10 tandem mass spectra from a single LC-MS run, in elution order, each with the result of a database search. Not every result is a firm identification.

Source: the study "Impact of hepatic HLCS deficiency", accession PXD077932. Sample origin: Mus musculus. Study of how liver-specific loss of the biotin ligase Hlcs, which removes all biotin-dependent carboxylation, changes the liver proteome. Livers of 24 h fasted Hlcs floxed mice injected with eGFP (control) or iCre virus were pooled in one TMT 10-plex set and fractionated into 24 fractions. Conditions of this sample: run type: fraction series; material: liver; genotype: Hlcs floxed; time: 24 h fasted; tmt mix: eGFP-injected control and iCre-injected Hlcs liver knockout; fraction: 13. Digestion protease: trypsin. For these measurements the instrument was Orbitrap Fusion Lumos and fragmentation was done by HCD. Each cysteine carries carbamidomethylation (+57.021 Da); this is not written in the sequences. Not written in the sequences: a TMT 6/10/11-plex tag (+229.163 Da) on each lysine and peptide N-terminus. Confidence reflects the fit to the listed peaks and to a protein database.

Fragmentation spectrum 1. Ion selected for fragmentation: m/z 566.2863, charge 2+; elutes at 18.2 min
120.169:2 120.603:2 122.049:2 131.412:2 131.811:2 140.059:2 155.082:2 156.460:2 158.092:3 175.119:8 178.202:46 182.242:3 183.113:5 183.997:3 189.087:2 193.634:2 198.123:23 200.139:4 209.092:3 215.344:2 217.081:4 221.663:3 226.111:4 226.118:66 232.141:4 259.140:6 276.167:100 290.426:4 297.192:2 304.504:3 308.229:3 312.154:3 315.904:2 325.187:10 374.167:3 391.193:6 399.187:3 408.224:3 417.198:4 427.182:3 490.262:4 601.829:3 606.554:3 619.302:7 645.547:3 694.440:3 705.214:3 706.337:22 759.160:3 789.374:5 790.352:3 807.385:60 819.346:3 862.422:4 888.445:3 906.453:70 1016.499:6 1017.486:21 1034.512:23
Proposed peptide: unidentified
Measured neutral mass: 1130.558 Da

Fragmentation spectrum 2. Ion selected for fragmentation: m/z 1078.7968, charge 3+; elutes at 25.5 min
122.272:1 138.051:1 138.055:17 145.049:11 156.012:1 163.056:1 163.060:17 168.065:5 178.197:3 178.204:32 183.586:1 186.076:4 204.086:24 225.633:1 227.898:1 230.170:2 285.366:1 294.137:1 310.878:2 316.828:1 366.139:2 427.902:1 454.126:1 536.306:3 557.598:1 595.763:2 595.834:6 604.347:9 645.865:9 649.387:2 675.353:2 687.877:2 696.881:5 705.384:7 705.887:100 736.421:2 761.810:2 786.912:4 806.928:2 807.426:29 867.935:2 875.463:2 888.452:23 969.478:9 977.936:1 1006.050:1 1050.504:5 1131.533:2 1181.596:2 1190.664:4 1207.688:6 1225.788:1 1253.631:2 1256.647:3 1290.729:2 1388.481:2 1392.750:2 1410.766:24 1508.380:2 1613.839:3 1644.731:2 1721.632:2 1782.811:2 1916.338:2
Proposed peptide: unknown
Measured neutral mass: 3233.369 Da

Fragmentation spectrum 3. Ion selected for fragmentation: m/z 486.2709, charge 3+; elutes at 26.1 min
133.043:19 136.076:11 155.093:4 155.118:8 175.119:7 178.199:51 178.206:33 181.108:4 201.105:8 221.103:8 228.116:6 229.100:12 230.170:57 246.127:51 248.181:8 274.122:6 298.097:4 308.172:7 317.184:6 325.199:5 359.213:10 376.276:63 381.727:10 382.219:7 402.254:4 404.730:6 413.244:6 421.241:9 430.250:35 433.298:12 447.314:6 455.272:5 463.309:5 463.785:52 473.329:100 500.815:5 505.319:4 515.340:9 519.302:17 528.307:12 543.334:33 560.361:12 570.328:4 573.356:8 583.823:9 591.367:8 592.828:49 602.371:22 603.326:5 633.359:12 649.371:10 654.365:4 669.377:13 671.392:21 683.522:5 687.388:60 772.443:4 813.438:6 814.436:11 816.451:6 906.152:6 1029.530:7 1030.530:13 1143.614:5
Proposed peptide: no confident match
Measured neutral mass: 1455.791 Da

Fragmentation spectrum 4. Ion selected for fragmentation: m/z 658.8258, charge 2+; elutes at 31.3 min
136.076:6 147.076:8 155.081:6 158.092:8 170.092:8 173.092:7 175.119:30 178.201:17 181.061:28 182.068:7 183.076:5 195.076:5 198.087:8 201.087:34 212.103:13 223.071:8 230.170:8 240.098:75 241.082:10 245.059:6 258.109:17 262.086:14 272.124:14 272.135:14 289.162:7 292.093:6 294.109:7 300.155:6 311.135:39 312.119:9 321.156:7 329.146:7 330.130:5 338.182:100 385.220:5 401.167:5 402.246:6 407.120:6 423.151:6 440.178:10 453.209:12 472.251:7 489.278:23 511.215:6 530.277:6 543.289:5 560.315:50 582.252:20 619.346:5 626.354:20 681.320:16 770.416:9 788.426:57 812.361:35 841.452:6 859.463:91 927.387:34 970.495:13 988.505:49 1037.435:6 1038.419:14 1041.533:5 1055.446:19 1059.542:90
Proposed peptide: unknown
Measured neutral mass: 1315.637 Da

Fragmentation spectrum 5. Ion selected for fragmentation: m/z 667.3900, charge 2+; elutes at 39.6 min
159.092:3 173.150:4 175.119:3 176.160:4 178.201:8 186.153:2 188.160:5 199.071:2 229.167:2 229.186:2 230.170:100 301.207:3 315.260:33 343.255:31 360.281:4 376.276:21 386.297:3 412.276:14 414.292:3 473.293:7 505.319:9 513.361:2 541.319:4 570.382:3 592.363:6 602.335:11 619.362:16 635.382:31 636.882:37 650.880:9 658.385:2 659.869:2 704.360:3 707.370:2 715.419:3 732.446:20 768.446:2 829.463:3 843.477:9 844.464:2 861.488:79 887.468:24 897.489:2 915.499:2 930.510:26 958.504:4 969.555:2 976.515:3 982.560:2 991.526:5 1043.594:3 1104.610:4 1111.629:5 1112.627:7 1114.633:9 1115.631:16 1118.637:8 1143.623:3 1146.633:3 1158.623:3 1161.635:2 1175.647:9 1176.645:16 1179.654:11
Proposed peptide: IDTGVNEK
Reliability: doubtful, 35%
Measured neutral mass: 1332.765 Da
Assignments: y1 (376.276), y2 (505.319), y3 (619.362), y7 (991.526), b1 (343.255), b5 (715.419), b6 (829.463), b7 (958.504), y3-NH3 (602.335), b3-H2O (541.319), a1 (315.260), a7 (930.510), prec-H2O^2 (658.385), tag ion (230.170)

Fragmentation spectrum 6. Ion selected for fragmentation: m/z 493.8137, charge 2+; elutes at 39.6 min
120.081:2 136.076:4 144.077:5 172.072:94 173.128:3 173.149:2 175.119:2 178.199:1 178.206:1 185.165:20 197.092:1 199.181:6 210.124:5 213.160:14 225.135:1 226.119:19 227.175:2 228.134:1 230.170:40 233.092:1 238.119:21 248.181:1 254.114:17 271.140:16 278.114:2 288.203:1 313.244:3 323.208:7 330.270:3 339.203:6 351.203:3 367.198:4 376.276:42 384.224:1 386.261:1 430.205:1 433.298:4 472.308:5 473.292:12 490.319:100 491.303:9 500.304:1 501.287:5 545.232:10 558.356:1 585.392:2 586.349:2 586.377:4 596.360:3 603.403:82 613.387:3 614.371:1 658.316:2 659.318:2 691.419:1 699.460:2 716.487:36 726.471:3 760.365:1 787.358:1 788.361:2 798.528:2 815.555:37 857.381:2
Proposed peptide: unassigned
Measured neutral mass: 985.613 Da

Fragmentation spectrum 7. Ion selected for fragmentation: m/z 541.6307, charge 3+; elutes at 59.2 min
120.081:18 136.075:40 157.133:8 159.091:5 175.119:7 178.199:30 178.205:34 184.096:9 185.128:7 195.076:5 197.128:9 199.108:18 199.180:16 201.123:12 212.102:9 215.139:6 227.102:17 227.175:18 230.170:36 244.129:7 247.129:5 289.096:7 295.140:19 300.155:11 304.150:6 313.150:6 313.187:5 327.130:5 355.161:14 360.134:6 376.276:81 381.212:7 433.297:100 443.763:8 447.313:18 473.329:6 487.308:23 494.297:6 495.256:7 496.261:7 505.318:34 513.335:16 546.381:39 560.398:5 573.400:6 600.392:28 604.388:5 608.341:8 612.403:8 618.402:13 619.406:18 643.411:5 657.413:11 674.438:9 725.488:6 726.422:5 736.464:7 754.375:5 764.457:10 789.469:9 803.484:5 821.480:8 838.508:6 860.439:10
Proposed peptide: unidentified
Measured neutral mass: 1621.870 Da

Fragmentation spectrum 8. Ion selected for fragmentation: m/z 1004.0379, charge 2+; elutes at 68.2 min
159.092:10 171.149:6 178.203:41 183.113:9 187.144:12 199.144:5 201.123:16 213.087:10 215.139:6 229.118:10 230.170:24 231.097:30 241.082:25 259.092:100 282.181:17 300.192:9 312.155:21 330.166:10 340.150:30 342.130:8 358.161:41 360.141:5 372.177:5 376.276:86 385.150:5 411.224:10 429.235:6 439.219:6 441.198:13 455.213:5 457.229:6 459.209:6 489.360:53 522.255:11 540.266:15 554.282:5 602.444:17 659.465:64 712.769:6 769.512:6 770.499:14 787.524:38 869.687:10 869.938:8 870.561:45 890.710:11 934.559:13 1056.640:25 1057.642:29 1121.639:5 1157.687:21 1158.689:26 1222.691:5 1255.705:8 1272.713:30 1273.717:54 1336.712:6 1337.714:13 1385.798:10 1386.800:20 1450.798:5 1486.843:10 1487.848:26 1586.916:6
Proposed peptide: unassigned
Measured neutral mass: 2006.061 Da

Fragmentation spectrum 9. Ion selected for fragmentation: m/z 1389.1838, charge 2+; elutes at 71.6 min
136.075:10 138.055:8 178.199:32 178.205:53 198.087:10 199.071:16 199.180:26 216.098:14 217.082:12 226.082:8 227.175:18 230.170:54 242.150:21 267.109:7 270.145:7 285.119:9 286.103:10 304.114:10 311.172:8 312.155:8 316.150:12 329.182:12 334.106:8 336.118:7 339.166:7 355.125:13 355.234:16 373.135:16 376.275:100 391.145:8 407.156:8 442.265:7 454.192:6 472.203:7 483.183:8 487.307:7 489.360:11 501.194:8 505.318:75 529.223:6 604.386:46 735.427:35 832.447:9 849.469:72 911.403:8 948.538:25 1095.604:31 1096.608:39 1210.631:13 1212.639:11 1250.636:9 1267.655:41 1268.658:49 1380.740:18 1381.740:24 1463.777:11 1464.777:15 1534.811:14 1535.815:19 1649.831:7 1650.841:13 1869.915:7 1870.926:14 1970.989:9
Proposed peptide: unidentified
Measured neutral mass: 2776.353 Da

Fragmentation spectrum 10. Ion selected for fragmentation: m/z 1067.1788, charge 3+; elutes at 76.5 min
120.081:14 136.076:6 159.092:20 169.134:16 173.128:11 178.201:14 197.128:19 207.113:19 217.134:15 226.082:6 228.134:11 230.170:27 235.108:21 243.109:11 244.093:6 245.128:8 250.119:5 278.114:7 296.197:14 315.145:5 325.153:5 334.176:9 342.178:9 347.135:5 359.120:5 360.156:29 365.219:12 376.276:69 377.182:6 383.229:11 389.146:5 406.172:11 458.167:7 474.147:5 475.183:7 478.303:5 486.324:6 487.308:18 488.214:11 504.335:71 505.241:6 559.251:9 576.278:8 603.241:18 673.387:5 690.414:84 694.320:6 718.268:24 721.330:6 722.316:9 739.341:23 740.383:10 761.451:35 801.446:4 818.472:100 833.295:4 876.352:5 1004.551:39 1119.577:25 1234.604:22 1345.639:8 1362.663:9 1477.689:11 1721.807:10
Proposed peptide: not identified
Measured neutral mass: 3198.515 Da